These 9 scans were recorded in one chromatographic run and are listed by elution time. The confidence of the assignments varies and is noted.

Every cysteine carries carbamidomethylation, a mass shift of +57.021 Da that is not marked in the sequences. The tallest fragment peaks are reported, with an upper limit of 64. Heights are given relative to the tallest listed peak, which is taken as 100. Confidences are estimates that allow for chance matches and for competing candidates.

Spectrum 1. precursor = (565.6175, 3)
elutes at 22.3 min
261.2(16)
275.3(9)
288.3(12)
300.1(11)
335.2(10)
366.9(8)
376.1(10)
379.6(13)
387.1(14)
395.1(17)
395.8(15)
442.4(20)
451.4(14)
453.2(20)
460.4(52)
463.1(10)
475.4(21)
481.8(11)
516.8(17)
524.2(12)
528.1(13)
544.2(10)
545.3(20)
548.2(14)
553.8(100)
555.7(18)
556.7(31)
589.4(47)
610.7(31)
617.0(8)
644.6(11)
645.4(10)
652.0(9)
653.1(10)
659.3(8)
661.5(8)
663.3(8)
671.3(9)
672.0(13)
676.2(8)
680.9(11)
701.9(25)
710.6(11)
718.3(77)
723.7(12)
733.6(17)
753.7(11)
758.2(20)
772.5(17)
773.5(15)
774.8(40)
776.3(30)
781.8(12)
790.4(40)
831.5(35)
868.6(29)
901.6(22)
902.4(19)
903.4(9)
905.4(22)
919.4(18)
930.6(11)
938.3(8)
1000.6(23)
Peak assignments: y2 +QK 275.3 | y4 +TV 475.4 | y6 +NS 676.2 | y7 +G 733.6 | y8 +G 790.4 | y8++ 395.8 | y9 +E 919.4 | y9++ 460.4 | y10++ +I 516.8 | y12++ +VT 617.0 | y13++ +Q 680.9 | b3 +NGY 335.2 | b4 +Q 463.1 | b6 +VT 663.3 | b7 +I 776.3 | b8 +E 905.4 | b8++ 453.2 | b9++ +G 481.8 | b12++ +GNS 610.7 | b13++ +T 661.5 | b15++ +VQ 774.8 | y6-NH3 659.3 | b5-H2O or y5-H2O 544.2 | b5-NH3 or y5-NH3 545.3
Candidate sequences:
1. NGYQVTIEGGNSTVQK (0.95)

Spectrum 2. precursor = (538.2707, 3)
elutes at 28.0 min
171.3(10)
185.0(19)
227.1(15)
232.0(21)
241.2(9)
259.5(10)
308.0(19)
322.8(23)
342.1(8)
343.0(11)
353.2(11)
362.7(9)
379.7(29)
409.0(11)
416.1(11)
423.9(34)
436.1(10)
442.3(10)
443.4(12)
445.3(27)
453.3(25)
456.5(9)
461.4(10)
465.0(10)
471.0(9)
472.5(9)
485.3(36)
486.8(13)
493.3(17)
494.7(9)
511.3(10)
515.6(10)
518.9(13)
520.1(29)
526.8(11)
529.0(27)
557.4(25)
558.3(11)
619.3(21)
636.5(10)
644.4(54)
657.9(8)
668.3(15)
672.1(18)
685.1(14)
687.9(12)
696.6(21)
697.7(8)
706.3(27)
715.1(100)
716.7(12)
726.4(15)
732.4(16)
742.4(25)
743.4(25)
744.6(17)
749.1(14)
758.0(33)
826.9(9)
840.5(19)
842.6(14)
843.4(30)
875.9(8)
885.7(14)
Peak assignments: y6 644.4 | y7 +N 758.0 | y8++ +L 436.1 | y9++ +G 465.0 | y13++ 657.9 | y14++ +N 715.1 | b2 +AI 185.0 | b8 742.4 | b10++ +LN 485.3 | b4-NH3 353.2 | b7-NH3 668.3
Candidate sequences:
1. AINASDLGLNPNNDGK (0.90)

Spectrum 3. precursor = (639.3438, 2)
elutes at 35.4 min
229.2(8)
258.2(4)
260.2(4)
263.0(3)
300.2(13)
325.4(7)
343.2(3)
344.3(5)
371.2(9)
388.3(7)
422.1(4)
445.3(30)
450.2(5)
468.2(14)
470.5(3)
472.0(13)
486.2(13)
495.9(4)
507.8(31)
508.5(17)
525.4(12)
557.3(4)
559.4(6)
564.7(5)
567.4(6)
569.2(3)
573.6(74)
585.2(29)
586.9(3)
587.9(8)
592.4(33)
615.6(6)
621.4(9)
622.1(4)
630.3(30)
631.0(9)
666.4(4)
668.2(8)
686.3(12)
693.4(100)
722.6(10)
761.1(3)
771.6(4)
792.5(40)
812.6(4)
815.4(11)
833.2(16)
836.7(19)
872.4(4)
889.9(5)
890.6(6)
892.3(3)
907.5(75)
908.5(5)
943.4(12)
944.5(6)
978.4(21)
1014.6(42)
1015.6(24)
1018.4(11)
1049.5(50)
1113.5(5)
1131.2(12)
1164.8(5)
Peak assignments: y2 +LK 260.2 | y4 +GQ 445.3 | y5 +F 592.4 | y6 +T 693.4 | y7 +V 792.5 | y8 +D 907.5 | y9 +A 978.4 | y10 +A 1049.5 | y10++ 525.4 | b2 +LD 229.2 | b3 +A 300.2 | b4 +A 371.2 | b5 +D 486.2 | b6 +V 585.2 | b7 +T 686.3 | b8 +F 833.2 | b10 +GQ 1018.4 | b5-H2O 468.2 | b6-H2O 567.4 | b8-H2O 815.4 | b9-H2O 872.4 | b11-H2O 1113.5 | a4 343.2 | precursor-H2O++ 630.3 | y8 M+1 908.5
Candidate sequences:
1. LDAADVTFGQLK (0.99)

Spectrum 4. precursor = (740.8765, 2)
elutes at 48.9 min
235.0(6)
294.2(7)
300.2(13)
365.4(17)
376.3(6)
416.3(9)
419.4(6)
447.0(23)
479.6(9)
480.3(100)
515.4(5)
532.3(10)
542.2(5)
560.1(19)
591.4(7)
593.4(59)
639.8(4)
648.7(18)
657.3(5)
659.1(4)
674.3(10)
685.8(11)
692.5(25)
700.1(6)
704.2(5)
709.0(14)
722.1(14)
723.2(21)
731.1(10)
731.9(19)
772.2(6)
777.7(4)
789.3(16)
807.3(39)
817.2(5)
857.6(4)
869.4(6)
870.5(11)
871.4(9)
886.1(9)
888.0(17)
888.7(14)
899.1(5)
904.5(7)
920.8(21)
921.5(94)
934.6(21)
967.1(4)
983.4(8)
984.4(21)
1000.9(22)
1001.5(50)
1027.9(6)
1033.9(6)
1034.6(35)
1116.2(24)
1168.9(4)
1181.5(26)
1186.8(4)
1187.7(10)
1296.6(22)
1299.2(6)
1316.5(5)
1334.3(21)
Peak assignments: y2 +M(ox)K 294.2 | y4 +DA 480.3 | y5 +L 593.4 | y6 +V 692.5 | y7 +D 807.3 | y8 +N 921.5 | y9 +L 1034.6 | y10 +F 1181.5 | y10++ 591.4 | y11 +D 1296.6 | y11++ 648.7 | b3 +ALD 300.2 | b4 +F 447.0 | b5 +L 560.1 | b6 +N 674.3 | b7 +D 789.3 | b9 +VL 1001.5 | b11 +DA 1187.7 | y8-NH3 904.5 | y11-H2O++ 639.8 | b5-H2O 542.2 | b6-NH3 657.3 | b7-NH3 772.2 | b9-H2O 983.4 | b9-NH3 984.4 | b12-H2O 1316.5 | a5 532.3 | precursor-H2O++ 731.9
Candidate sequences:
1. ALDFLNDVLDAM(ox)K (0.99)

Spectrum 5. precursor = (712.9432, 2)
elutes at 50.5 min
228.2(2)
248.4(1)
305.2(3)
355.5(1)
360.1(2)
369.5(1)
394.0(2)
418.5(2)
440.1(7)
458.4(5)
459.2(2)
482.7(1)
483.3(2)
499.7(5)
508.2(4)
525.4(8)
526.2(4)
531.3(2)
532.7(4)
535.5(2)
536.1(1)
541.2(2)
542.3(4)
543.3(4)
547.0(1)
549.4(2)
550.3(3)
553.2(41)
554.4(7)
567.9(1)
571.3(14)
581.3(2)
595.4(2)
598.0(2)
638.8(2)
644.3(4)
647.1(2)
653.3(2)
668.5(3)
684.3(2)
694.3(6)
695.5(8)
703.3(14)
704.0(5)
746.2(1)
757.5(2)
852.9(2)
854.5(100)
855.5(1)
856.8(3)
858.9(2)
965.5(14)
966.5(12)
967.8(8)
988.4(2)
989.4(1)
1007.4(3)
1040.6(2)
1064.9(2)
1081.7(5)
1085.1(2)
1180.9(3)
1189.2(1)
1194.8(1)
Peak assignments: y3 +SAK 305.2 | y6 +IIL 644.3 | y7 +I 757.5 | y8 +P 854.5 | y9 +I 967.8 | y10 +N 1081.7 | b4 458.4 | b5 +I 571.3 | b6 +P 668.5 | b4-H2O 440.1 | b5-H2O 553.2 | precursor-H2O++ 704.0 | y8 M+1 855.5
Candidate sequences:
1. ETLNIPIIILSAK (0.99)

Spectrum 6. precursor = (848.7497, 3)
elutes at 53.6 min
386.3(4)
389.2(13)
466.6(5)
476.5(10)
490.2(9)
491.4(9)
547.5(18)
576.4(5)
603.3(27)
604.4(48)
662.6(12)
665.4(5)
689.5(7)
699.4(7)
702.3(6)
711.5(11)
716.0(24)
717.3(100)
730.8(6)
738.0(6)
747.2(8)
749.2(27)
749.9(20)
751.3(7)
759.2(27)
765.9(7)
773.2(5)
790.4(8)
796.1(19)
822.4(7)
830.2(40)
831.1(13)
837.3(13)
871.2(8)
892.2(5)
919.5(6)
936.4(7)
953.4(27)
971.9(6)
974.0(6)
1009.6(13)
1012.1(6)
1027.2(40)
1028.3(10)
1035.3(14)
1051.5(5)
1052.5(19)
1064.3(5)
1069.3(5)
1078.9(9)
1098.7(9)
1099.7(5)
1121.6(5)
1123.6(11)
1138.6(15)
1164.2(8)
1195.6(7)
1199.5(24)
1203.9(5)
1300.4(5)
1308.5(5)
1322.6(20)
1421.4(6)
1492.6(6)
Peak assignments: y4 389.2 | y5 +S 476.5 | y6 +A 547.5 | y7 +D 662.6 | y8 +Q 790.4 | y9 +Y 953.4 | y10 +V 1052.5 | y11 +A 1123.6 | y17++ 837.3 | b7 871.2 | b11 1195.6 | b12 +L 1308.5 | b14 +IA 1492.6 | b14++ 747.2 | b19++ 1035.3 | b20++ +S 1078.9 | b22++ +GN 1164.2 | b23++ +A 1199.5 | y9-NH3 936.4 | b9-H2O 1009.6 | b14-H2O++ 738.0
Candidate sequences:
1. STYQEDFGVPALIAVYQDASGNAK (0.99)

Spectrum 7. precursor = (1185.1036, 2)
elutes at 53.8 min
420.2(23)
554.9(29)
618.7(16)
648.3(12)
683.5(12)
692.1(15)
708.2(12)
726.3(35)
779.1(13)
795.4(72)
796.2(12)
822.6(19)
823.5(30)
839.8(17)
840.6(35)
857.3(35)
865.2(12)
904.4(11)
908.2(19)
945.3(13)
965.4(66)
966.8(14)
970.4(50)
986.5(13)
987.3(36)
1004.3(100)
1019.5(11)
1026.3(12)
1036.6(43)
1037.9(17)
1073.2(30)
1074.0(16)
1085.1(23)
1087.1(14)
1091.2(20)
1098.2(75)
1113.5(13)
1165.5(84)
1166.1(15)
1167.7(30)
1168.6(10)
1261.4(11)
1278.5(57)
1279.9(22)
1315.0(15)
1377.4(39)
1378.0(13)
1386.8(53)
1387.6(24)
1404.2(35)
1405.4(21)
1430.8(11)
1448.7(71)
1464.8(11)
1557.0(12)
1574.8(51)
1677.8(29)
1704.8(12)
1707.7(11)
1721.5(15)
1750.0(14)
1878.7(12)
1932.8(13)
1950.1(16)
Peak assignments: y4 420.2 | y6 +DL 648.3 | y7 +F 795.4 | y8 +I 908.2 | y9 +G 965.4 | y10 +A 1036.6 | y11 +E 1165.5 | y12 +L 1278.5 | y13 +V 1377.4 | y14 +A 1448.7 | y16 +TQ 1677.8 | b6 692.1 | b10 1091.2 | b15 1574.8 | b18 +FDL 1950.1 | y10-NH3 1019.5 | b8-NH3 904.4 | b16-NH3 1704.8 | b18-NH3 1932.8 | y7 M+1 796.2
Candidate sequences:
1. YQSLEATQAVLEAGIFDLGESK (0.99)

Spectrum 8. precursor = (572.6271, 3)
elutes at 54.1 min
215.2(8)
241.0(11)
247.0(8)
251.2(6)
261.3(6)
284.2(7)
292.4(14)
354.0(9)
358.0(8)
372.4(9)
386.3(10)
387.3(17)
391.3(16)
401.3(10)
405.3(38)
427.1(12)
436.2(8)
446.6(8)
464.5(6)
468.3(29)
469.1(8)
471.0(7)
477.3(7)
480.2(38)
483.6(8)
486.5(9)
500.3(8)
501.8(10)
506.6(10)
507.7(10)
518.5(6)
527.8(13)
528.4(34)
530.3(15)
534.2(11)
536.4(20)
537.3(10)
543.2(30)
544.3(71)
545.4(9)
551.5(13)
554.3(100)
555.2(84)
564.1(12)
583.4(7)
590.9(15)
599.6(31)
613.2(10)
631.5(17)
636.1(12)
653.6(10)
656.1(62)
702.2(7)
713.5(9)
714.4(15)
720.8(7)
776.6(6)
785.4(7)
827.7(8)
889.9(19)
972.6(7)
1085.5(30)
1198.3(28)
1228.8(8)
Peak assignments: y3 +EEK 405.3 | y4 +L 518.5 | y5 +L 631.5 | y8++ +IEE 501.8 | y9++ +V 551.5 | b4 486.5 | b6 +EV 714.4 | b9 +IEE 1085.5 | b10++ +L 599.6 | b11++ +L 656.1 | b12++ +E 720.8 | b13++ +E 785.4 | y3-H2O 387.3 | y4-H2O 500.3 | y7-H2O++ 436.2 | b4-H2O 468.3 | b10-H2O++ 590.9 | b13-H2O++ 776.6 | b4-H2O M+1 469.1
Candidate sequences:
1. NEEIEVIEELLEEK (0.99)

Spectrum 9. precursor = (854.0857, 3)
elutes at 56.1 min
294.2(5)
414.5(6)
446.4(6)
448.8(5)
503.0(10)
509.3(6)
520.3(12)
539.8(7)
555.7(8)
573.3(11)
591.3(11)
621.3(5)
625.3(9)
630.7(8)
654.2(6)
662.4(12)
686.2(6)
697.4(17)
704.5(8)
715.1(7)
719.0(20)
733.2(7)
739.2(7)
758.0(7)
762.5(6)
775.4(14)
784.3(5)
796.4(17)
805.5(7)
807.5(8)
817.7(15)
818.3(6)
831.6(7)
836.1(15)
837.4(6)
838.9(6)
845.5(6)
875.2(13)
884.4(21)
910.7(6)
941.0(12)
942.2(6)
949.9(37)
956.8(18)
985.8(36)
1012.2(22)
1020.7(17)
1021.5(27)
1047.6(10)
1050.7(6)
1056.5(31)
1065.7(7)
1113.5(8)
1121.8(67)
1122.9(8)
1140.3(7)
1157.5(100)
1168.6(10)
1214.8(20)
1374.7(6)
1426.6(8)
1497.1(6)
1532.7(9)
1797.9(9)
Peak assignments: y5 520.3 | y6 +A 591.3 | y7 +A 662.4 | y8 +L 775.4 | b15++ 758.0 | b19++ 949.9 | b20++ +A 985.8 | b21++ +A 1021.5 | b22++ +A 1056.5 | b23++ +M 1121.8 | b24++ +A 1157.5 | b25++ +N 1214.8 | y6-H2O 573.3 | b16-H2O++ 805.5 | b18-H2O++ 884.4 | b19-H2O++ 941.0 | b21-H2O++ 1012.2 | b22-H2O++ 1047.6
Candidate sequences:
1. QLQSSSPGFGPEAIDLSALAAAMANN (0.60)

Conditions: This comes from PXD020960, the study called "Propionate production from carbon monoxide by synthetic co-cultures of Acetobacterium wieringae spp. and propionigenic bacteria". Species in the dataset: Acetobacterium wieringae and Anaerotignum neopropionicum DSM 3847. Sample conditions: strain: Acetobacterium wieringae strain JM + Anaerotignum neopropionicum DSM 3847; material: cell pellet; treatment: carbon monoxide with 20 mM acetate; medium: basal medium with 1 mM formate, 0.1 g/L yeast extract, 20 mM acetate, CO/N2/CO2 (50:30:20) headspace; time: day 15; extract: SDS lysate, in-gel trypsin digest; fraction: gel slice 3. The peptides come from proteins digested with trypsin. Precursors were fragmented using CID; instrument: LTQ Orbitrap. Fragments were measured at unit resolution, so match them within 0.5 m/z.